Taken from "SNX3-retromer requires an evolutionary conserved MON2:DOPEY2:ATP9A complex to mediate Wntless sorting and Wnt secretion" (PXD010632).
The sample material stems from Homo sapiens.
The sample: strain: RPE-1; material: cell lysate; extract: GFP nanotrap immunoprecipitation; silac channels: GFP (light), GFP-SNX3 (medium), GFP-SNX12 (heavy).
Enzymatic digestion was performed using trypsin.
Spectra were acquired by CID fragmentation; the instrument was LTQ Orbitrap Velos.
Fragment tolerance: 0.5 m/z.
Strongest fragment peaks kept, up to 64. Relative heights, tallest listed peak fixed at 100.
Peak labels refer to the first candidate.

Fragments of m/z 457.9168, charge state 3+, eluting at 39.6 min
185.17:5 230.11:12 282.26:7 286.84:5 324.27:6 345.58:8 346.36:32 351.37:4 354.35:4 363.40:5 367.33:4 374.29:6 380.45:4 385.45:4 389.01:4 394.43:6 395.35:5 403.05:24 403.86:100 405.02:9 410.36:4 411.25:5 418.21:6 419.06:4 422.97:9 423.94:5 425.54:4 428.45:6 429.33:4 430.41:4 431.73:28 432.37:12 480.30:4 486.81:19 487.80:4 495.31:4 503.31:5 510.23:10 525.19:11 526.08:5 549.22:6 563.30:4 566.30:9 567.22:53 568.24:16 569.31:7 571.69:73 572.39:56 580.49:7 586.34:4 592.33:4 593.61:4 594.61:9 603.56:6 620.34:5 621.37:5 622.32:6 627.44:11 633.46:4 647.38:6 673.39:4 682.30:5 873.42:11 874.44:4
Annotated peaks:
ion	m/z
b2	230.11
y2	282.26
y3	411.25
b8-H2O 2+	422.97
b8 2+	431.73
y8 2+	486.81
y4	510.23
y10 2+	571.69
y5	647.38
y7	873.42
y7 M+1	874.44
Putative peptide: TQGLVPEHVETR(+6.02)
Estimated confidence: secure
Mods: a heavy SILAC label on R12
Elemental formula: C52[13C]6H96N18O20
Theoretical neutral mass: 1370.7250 Da
Explained intensity: 25%
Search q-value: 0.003
Residues whose order the peaks leave open: T1-Q2, G3-L4, P6-E7, T11-R12